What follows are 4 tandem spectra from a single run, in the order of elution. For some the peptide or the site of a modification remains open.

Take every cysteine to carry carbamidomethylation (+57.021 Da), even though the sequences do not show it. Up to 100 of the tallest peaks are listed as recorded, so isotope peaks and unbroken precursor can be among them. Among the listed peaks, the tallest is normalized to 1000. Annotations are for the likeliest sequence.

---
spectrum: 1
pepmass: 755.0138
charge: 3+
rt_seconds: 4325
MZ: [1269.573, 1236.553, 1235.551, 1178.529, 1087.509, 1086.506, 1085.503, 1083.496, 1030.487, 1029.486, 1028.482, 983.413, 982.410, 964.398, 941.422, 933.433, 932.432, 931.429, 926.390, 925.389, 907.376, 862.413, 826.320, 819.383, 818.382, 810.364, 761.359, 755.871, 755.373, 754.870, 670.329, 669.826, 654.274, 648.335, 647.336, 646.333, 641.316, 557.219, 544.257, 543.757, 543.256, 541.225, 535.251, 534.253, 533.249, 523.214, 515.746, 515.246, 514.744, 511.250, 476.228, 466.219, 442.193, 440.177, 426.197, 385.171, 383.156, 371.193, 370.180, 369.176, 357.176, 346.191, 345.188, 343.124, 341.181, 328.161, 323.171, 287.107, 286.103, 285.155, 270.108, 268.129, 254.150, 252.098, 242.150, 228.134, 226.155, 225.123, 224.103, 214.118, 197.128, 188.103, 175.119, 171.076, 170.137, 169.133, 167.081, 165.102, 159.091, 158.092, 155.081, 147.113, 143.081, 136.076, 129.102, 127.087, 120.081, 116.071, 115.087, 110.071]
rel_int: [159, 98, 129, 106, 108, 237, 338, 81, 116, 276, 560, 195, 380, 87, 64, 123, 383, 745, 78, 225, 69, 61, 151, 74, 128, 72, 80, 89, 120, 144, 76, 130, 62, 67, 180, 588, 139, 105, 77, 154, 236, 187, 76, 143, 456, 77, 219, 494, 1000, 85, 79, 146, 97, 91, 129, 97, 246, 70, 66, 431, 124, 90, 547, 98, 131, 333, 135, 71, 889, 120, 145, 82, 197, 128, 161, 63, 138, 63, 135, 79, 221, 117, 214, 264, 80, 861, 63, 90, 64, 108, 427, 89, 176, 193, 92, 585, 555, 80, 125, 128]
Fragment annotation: 175.119 is y1, 345.188 is y3, 476.228 is y4, 533.249 is y5, 646.333 is y6, 761.359 is y7, 818.382 is y8, 931.429 is y9, 466.219 is y9²⁺, 1028.482 is y10, 514.744 is y10²⁺, 1085.503 is y11, 543.256 is y11²⁺, 641.316 is y13²⁺, 669.826 is y14²⁺, 270.108 is b3, 369.176 is b4, 426.197 is b5, 541.225 is b6, 654.274 is b7, 826.320 is b9, 925.389 is b10, 982.410 is b11, 1178.529 is b13, 1235.551 is b14, 158.092 is y1-NH3, 328.161 is y3-NH3, 252.098 is b3-H2O, 523.214 is b6-H2O, 907.376 is b10-H2O, 964.398 is b11-H2O, 341.181 is a4, 127.087 is int(GP-CO), 143.081 is int(P(+15.99)G-CO), 155.081 is int(GP), 169.133 is int(PV-CO), 171.076 is int(P(+15.99)G), 197.128 is int(PV), 254.150 is int(GPV), 268.129 is int(GPP(+15.99)), 286.103 is int(GDP(+15.99)), 343.124 is int(GDP(+15.99)G), 383.156 is int(PP(+15.99)GD), 385.171 is int(VGDP(+15.99)), 442.193 is int(P(+15.99)GDVG), 170.137 is int(PV-CO)+i, 287.107 is int(GDP(+15.99))+i, 346.191 is y3+i, 370.180 is b4+i, 515.246 is y10²⁺+i, 515.746 is y10²⁺+2i, 534.253 is y5+i, 535.251 is y5+2i, 543.757 is y11²⁺+i, 544.257 is y11²⁺+2i, 647.336 is y6+i, 648.335 is y6+2i, 670.329 is y14²⁺+i, 819.383 is y8+i, 926.390 is b10+i, 932.432 is y9+i, 933.433 is y9+2i, 983.413 is b11+i, 1029.486 is y10+i, 1030.487 is y10+2i, 1086.506 is y11+i, 1087.509 is y11+2i, 1236.553 is b14+i
Leading candidate: DGPVGDP(+15.99)GDVGPVGPP(+15.99)GDIGMP(+15.99)GR [moderate, 75%]

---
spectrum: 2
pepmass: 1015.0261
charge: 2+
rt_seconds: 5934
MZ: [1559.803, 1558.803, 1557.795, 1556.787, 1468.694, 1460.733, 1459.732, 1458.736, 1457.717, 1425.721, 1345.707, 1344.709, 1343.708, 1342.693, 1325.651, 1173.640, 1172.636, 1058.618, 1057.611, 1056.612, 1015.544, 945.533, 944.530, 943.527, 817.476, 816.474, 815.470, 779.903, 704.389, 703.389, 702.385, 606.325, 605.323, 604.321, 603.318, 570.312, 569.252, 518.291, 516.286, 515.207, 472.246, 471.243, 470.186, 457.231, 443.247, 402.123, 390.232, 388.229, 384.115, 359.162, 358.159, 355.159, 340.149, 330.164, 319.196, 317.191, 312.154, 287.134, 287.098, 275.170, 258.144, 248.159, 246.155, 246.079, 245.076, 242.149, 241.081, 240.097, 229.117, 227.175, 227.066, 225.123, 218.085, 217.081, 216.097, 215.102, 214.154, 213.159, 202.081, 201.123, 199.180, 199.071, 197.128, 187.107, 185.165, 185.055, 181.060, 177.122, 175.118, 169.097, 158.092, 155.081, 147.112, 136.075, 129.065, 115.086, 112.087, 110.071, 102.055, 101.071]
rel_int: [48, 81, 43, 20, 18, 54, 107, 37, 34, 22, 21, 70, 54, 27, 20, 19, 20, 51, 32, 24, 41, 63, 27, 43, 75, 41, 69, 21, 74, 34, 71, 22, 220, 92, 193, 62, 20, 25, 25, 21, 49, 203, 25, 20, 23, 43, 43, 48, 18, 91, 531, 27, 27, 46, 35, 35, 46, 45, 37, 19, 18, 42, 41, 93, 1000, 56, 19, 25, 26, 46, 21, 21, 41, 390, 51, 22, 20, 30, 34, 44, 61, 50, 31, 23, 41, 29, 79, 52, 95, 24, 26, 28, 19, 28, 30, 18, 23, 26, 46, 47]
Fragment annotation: 175.118 is y1, 246.155 is y2, 317.191 is y3, 388.229 is y4, 516.286 is y5, 603.318 is y6, 702.385 is y7, 815.470 is y8, 943.527 is y9, 1056.612 is y10, 1342.693 is y13, 1457.717 is y14, 1556.787 is y15, 245.076 is b2, 358.159 is b3, 471.243 is b4, 570.312 is b5, 1325.651 is b12, 158.092 is y1-NH3, 227.066 is b2-H2O, 340.149 is b3-H2O, 217.081 is a2, 330.164 is a3, 443.247 is a4, 169.097 is int(VS-H2O), 185.165 is int(IV-CO), 187.107 is int(VS), 199.180 is int(LI-CO), 201.123 is int(DL-CO), 213.159 is int(IV), 214.154 is int(LQ-CO), 215.102 is int(VD), 216.097 is int(SQ), 227.175 is int(LI), 229.117 is int(DL), 242.149 is int(LQ), 287.098 is int(DGN), 287.134 is int(SQA), 402.123 is int(DGND), 101.071 is imm Q, 102.055 is imm E, 112.087 is imm R-NH3, 218.085 is a2+i, 246.079 is b2+i, 359.162 is b3+i, 472.246 is b4+i, 604.321 is y6+i, 605.323 is y6+2i, 606.325 is y6+3i, 703.389 is y7+i, 704.389 is y7+2i, 816.474 is y8+i, 817.476 is y8+2i, 944.530 is y9+i, 945.533 is y9+2i, 1057.611 is y10+i, 1058.618 is y10+2i, 1343.708 is y13+i, 1344.709 is y13+2i, 1345.707 is y13+3i, 1557.795 is y15+i, 1558.803 is y15+2i, 1559.803 is y15+3i
Leading candidate: DELIVDGNDLQLVSQAAAR with an M+2 precursor [very high, 99%]
Calculated mass: 2026.0331 Da

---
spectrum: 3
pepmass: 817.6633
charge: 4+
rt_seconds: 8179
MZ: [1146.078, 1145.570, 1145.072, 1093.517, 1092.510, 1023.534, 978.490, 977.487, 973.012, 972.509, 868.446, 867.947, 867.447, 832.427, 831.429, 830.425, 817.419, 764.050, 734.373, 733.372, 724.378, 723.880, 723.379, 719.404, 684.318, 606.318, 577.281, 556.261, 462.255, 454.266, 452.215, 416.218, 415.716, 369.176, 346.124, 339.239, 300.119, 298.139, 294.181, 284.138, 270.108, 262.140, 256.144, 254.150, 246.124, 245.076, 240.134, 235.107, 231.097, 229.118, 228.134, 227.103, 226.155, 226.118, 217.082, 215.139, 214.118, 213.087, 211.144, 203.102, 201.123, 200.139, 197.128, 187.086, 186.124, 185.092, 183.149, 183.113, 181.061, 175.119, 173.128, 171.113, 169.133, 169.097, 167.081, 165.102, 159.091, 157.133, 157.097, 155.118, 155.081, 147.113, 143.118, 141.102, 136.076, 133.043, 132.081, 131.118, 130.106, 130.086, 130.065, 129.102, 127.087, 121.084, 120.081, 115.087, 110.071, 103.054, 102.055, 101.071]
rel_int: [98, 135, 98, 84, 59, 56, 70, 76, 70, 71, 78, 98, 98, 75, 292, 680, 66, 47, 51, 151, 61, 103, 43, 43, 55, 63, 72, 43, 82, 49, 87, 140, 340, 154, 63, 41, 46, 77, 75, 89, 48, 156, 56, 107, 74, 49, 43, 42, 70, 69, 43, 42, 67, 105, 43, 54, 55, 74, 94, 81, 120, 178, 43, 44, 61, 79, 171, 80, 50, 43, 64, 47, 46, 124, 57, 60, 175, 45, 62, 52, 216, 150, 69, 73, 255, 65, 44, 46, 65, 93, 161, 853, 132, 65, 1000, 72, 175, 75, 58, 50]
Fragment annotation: 147.113 is y1, 262.140 is y2, 462.255 is y4, 577.281 is y5, 733.372 is y7, 830.425 is y8, 415.716 is y8²⁺, 977.487 is y9, 1092.510 is y10, 200.139 is b2, 867.447 is b16²⁺, 972.509 is b18²⁺, 1145.072 is b21²⁺, 129.102 is y1-H2O, 130.086 is y1-NH3, 183.113 is b2-NH3, 197.128 is b4-NH3²⁺, 723.379 is b13-NH3²⁺, 254.150 is int(PGV), 270.108 is int(DGP), 300.119 is int(PDS), 339.239 is int(KPI), 346.124 is int(TED), 369.176 is int(VDGP), 454.266 is int(PIKD), 556.261 is int(PLTED), 102.055 is imm E, 120.081 is imm F, 159.091 is imm W, 121.084 is imm F+i, 130.106 is y1-H2O+i, 416.218 is y8²⁺+i, 723.880 is b13-NH3²⁺+i, 724.378 is b13-NH3²⁺+2i, 734.373 is y7+i, 831.429 is y8+i, 832.427 is y8+2i, 867.947 is b16²⁺+i, 868.446 is b16²⁺+2i, 973.012 is b18²⁺+i, 978.490 is y9+i, 1093.517 is y10+i, 1145.570 is b21²⁺+i, 1146.078 is b21²⁺+2i
Leading candidate: AKPIKDPDSPWINVDGPLTEDFPGVDTVDK with an M+2 precursor [high, 90%]
Calculated mass: 3264.6190 Da

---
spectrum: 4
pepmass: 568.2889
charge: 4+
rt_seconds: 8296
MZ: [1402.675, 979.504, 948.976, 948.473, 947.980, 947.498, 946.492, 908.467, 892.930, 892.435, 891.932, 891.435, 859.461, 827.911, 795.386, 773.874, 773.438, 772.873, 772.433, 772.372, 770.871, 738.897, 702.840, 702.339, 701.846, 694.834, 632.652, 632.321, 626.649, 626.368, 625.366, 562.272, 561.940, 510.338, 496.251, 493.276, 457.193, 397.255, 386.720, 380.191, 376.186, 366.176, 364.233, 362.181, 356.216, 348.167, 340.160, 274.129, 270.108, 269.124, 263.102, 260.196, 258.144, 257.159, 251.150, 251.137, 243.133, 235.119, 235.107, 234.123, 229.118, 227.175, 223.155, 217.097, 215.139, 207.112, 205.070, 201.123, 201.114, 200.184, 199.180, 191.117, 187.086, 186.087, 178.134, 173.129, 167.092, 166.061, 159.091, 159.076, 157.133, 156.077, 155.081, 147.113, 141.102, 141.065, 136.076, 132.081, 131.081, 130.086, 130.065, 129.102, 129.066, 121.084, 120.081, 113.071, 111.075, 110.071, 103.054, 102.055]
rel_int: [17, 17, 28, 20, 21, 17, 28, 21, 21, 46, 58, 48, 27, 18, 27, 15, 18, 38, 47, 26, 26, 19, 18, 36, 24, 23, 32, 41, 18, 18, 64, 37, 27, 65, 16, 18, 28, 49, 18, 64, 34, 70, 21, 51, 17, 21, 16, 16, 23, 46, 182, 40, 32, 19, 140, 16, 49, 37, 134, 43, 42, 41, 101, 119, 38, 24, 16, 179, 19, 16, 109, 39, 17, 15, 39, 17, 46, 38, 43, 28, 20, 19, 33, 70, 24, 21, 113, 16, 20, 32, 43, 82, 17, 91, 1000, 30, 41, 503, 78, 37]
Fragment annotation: 147.113 is y1, 260.196 is y2, 397.255 is y3, 510.338 is y4, 625.366 is y5, 772.433 is y6, 386.720 is y6²⁺, 859.461 is y7, 946.492 is y8, 263.102 is b2, 376.186 is b3, 129.102 is y1-H2O, 130.086 is y1-NH3, 235.107 is a2, 155.081 is int(PG), 186.087 is int(AN), 199.180 is int(LI-CO), 201.123 is int(DL-CO), 215.139 is int(IE-CO), 223.155 is int(IH-CO), 227.175 is int(LI), 229.118 is int(DL), 235.119 is int(HP), 243.133 is int(IE), 251.150 is int(IH), 270.108 is int(PGN(+0.98)), 356.216 is int(LIE), 362.181 is int(EIH-H2O), 364.233 is int(IHL), 366.176 is int(DIH), 380.191 is int(EIH), 493.276 is int(IEIH), 102.055 is imm E, 110.071 is imm H, 120.081 is imm F, 111.075 is imm H+i, 121.084 is imm F+i, 200.184 is int(LI-CO)+i, 626.368 is y5+i, 773.438 is y6+i, 947.498 is y8+i
Leading candidate: FDLIEIHPGN(+0.98)ANSSFDIHLK with an M+2 precursor [low, 55%]; else FDLIEIHPGNAN(+0.98)SSFDIHLK with an M+2 precursor [very low, 35%]

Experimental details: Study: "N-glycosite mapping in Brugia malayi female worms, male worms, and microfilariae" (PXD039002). Sample from Brugia malayi. Sample conditions: material: microfilariae; time: microfilariae; treatment: PNGase F deglycosylation in 18O water; extract: total tryptic peptides (no enrichment). The proteins were cleaved with trypsin. Spectra were acquired by HCD fragmentation; the instrument was Q Exactive.